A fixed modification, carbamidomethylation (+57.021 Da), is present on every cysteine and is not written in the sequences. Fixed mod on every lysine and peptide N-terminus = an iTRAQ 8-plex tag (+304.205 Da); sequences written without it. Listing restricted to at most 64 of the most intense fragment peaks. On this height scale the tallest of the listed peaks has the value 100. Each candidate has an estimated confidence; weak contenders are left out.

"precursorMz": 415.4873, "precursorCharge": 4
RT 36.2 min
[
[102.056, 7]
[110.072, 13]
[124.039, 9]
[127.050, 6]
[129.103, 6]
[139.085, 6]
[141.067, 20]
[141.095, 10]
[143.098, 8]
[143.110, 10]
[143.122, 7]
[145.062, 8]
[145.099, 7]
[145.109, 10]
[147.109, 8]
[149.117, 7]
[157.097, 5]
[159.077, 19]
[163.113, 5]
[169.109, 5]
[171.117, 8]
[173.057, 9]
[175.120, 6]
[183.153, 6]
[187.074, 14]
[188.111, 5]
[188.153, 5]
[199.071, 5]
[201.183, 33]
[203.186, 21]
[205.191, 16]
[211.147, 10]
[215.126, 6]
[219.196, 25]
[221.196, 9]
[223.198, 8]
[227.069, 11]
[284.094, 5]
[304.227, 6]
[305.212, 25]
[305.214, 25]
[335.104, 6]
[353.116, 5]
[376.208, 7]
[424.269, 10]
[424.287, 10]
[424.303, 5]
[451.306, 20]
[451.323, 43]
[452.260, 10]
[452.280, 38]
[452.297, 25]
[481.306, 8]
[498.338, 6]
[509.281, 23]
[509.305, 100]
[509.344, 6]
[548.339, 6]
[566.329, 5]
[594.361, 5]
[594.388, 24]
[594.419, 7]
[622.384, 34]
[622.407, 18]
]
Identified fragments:
102.056  imm. E
305.212  tag ion
424.287  a_1
451.323  y_1
452.280  b_1
481.306  a_2
509.305  b_2
548.339  y_2-H2O
594.388  a_3
622.384  b_3
Proposed peptides:
- FGLLGEDGDK - 85%
Calculated monoisotopic mass: 1657.9137 Da | Explained intensity: 35% | Observed mass: 1657.920 Da

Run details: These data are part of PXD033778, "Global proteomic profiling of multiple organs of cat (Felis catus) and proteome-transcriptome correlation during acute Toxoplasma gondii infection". The biological material was derived from Felis catus. Sample details: time: 7 days post-infection. Enzyme used for proteolysis: trypsin. Mass spectrometer: TripleTOF 5600.